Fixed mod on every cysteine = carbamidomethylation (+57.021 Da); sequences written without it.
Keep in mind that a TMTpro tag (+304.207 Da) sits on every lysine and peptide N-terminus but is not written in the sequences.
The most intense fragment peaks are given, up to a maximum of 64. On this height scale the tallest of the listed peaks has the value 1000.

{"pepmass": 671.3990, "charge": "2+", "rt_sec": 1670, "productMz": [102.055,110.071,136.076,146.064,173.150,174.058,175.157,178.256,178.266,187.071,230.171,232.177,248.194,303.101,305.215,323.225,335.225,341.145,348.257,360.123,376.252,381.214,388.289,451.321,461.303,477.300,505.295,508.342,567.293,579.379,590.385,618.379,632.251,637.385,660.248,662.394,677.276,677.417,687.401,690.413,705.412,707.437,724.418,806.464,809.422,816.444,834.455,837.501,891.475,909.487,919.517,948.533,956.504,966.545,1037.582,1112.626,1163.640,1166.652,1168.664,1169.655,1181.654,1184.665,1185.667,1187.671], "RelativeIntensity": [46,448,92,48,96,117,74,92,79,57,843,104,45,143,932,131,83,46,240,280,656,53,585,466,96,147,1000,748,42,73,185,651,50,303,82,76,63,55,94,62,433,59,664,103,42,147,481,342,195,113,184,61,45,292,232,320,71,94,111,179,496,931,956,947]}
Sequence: AELSEGK 0.99
Mass error: +2.8 ppm; Bonds covered: 6 of 6; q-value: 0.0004; Taxon: Mus musculus; Order not fixed by the main ion series: none
Ions assigned: 102.055 immonium E, 187.071 int(EG), 305.215 cleaved tag, 348.257 a1, 376.252 b1, 451.321 y1, 477.300 a2, 505.295 b2, 508.342 y2, 590.385 a3, 618.379 b3, 637.385 y3, 662.394 prec-H2O++, 677.417 a4, 687.401 b4-H2O, 705.412 b4, 724.418 y4, 806.464 a5, 816.444 b5-H2O, 834.455 b5, 837.501 y5, 891.475 b6, 948.533 y6-H2O, 966.545 y6

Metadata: This one is from Mus musculus. Conditions of this sample: material: heart. Enzyme: trypsin. The spectra come from Orbitrap Fusion Lumos, and fragmentation was by HCD.